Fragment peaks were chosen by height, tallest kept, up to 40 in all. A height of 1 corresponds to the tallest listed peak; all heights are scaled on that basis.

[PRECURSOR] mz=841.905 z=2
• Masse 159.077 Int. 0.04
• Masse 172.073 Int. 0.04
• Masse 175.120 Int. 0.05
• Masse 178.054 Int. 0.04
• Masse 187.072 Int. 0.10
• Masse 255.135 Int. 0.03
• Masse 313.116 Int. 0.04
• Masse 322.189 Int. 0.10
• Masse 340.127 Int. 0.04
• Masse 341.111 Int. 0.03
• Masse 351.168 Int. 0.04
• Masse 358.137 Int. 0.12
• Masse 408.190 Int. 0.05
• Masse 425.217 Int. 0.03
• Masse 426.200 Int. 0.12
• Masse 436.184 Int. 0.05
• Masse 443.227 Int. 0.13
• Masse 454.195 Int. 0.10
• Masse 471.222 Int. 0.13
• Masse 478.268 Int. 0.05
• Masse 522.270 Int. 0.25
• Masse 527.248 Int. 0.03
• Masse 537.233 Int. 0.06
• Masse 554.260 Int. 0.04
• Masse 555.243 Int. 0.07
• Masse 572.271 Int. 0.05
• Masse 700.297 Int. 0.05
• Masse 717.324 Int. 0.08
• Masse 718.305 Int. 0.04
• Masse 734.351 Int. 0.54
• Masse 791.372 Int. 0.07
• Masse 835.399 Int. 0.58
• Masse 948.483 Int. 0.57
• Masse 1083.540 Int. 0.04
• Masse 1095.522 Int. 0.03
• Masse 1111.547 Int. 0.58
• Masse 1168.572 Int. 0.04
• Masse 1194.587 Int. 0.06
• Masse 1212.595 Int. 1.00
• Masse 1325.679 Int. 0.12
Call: GEGNITYLTPDAEFR 0.99
PTMs: none | Elemental formula: C74H111N19O26 | Theoretical neutral mass: 1681.7948 Da | Explained intensity: 86% | Backbone bonds with an ion: 10 of 14 | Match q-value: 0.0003 | Observed mass: 1681.795 Da | Stretches of unproven order: G1-E2, G3-N4, P10-D11, A12-E13
What each peak is:
• Masse 159.077 Int. 0.04 [a2]
• Masse 172.073 Int. 0.04 [int. GN]
• Masse 175.120 Int. 0.05 [y1]
• Masse 178.054 Int. 0.04 [?]
• Masse 187.072 Int. 0.10 [b2]
• Masse 255.135 Int. 0.03 [?]
• Masse 313.116 Int. 0.04 [?]
• Masse 322.189 Int. 0.10 [y2]
• Masse 340.127 Int. 0.04 [b4-H2O]
• Masse 341.111 Int. 0.03 [b4-NH3]
• Masse 351.168 Int. 0.04 [?]
• Masse 358.137 Int. 0.12 [b4]
• Masse 408.190 Int. 0.05 [?]
• Masse 425.217 Int. 0.03 [?]
• Masse 426.200 Int. 0.12 [?]
• Masse 436.184 Int. 0.05 [?]
• Masse 443.227 Int. 0.13 [a5]
• Masse 454.195 Int. 0.10 [b5-NH3]
• Masse 471.222 Int. 0.13 [b5]
• Masse 478.268 Int. 0.05 [?]
• Masse 522.270 Int. 0.25 [y4]
• Masse 527.248 Int. 0.03 [?]
• Masse 537.233 Int. 0.06 [?]
• Masse 554.260 Int. 0.04 [b6-H2O]
• Masse 555.243 Int. 0.07 [b6-NH3]
• Masse 572.271 Int. 0.05 [b6]
• Masse 700.297 Int. 0.05 [?]
• Masse 717.324 Int. 0.08 [b7-H2O]
• Masse 718.305 Int. 0.04 [b7-NH3]
• Masse 734.351 Int. 0.54 [y6]
• Masse 791.372 Int. 0.07 [?]
• Masse 835.399 Int. 0.58 [y7]
• Masse 948.483 Int. 0.57 [y8]
• Masse 1083.540 Int. 0.04 [?]
• Masse 1095.522 Int. 0.03 [?]
• Masse 1111.547 Int. 0.58 [y9]
• Masse 1168.572 Int. 0.04 [?]
• Masse 1194.587 Int. 0.06 [y10-H2O]
• Masse 1212.595 Int. 1.00 [y10]
• Masse 1325.679 Int. 0.12 [y11]

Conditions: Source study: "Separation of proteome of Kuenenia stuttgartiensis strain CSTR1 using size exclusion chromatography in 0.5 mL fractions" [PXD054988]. This sample is of Candidatus Kuenenia stuttgartensis origin. The sample: run type: fraction series; strain: CSTR1; material: cell extract; extract: size exclusion fraction F4 (0.5 mL); fraction: F4. The digesting enzyme was trypsin. Setup: Orbitrap Fusion, HCD.